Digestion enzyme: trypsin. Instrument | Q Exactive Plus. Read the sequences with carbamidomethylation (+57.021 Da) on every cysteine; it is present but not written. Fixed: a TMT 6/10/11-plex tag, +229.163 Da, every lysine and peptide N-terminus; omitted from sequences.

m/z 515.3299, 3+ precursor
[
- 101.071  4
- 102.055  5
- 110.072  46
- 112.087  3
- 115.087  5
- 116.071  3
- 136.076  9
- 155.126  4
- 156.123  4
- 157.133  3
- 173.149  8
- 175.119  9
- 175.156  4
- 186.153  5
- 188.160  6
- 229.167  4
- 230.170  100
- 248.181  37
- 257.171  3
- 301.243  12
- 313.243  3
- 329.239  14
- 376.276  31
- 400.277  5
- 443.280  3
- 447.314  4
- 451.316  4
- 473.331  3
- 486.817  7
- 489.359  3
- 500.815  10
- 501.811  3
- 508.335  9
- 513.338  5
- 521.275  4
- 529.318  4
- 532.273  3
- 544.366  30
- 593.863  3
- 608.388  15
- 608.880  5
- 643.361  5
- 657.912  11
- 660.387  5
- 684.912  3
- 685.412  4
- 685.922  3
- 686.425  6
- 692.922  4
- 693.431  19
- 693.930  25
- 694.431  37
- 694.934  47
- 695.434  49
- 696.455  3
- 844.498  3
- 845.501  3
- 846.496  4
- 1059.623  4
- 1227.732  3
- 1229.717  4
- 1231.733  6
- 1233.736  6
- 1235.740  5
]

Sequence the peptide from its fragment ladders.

The uncharged mass of the precursor at m/z 515.3299 (3+) is 1542.968 Da.

y fragments, read from the C-terminus, starting with one water and one proton (19.018):
y1 376.276: +357.258 = K(+229.16)
y2 447.314: +71.038 = A
y3 544.366: +97.052 = P
Last y ion to whole peptide (MH+): 999.61 = a gap, left open

b series, read from the N-terminus, starting from a proton (1.007):
b1 329.239: +328.232 = V with the terminal +229.16
b2 400.277: +71.038 = A
b3 529.318: +129.041 = E
b4 643.361: +114.043 = N

The complement of y 544.366 lies 357.26 from b 643.361: K(+229.16)

The matched peptide is VAENKPAK, calculated mass 1542.970 Da.

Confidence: confident
Fragment annotation: y1 at 376.276, y2 at 447.314, y3 at 544.366, y4^2 at 451.316, y5^2 at 508.335, b1 at 329.239, b2 at 400.277, b3 at 529.318, b4 at 643.361, b5^2 at 500.815, a1 at 301.243, imm. E at 102.055, whole tag at 230.170